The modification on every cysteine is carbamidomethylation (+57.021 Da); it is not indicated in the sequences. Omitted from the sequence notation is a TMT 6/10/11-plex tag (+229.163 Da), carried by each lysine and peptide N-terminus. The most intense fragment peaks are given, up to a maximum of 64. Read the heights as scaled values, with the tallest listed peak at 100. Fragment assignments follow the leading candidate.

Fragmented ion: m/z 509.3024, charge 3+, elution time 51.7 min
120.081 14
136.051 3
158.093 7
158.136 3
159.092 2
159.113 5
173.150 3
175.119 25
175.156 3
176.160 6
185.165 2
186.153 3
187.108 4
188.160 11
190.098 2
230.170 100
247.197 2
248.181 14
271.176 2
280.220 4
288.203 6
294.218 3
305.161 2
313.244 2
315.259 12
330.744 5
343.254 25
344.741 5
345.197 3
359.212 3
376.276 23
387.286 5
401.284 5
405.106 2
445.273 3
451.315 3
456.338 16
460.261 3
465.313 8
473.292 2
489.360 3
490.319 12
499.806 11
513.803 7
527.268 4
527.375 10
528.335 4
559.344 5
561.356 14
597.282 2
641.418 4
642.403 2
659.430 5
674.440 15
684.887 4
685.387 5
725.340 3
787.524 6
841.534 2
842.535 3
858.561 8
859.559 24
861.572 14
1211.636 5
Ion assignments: y1 (175.119), y5 (597.282), y6 (725.340), b1++ (294.218), b2++ (344.741), b3++ (401.284), b4++ (465.313), b6++ (559.344), y1-NH3 (158.093), y2-NH3 (305.161), immonium F (120.081), cleaved tag (230.170)
Best match: KTIQMGSFR
Posterior probability: 0.90
Elemental formula: C62[13C]8H118N16[15N]2O17S
Precursor mass error: +0.1 ppm
Cleavages seen: 6 of 8
Source protein: Protein canopy homolog 2 (Cnpy2, Q9QXT0)
Species: Mus musculus
Observed mass: 1524.885 Da

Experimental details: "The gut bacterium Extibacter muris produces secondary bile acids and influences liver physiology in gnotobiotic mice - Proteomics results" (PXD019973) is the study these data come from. The sample material stems from Mus musculus. Conditions of this sample: material: liver. The protease here was trypsin. Data were collected on Q Exactive HF.